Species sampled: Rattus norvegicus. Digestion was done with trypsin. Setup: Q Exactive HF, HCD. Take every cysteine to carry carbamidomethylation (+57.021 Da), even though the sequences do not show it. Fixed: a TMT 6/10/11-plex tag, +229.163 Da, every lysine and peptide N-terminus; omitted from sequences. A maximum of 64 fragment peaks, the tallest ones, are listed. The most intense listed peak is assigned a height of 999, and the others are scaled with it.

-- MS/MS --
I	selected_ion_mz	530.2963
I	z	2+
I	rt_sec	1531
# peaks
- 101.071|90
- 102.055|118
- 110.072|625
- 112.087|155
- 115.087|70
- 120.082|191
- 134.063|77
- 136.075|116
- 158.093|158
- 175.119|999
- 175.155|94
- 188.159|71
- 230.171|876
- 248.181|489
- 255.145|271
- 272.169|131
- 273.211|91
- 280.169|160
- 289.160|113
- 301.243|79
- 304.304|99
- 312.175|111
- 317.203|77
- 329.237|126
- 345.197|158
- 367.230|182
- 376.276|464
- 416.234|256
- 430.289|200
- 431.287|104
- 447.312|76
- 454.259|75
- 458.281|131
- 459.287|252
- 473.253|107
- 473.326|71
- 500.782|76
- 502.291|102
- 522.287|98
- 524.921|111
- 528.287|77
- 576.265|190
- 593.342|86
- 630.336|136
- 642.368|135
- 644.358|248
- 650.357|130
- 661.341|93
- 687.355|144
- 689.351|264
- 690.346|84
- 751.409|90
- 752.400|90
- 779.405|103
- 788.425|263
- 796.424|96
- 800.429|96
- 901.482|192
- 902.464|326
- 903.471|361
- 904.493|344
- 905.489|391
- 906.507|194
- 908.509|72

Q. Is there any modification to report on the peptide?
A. Negative.

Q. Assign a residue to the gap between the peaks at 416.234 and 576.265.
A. A gap of 160.031 fits cysteine (C) with carbamidomethylation, residue mass 160.031.

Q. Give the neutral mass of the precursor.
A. 1058.578 Da, from (m/z − 1.00728) × 2.

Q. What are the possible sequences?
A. ADCLVPR
Conf.: 0.95

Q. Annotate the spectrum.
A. 112.09 imm R-NH3, 158.09 y1-NH3, 175.12 y1, 230.17 intact tag, 255.15 y2-NH3, 272.17 y2, 273.21 a1, 416.23 b2, 576.27 b3, 644.36 y5, 689.35 b4, 788.43 b5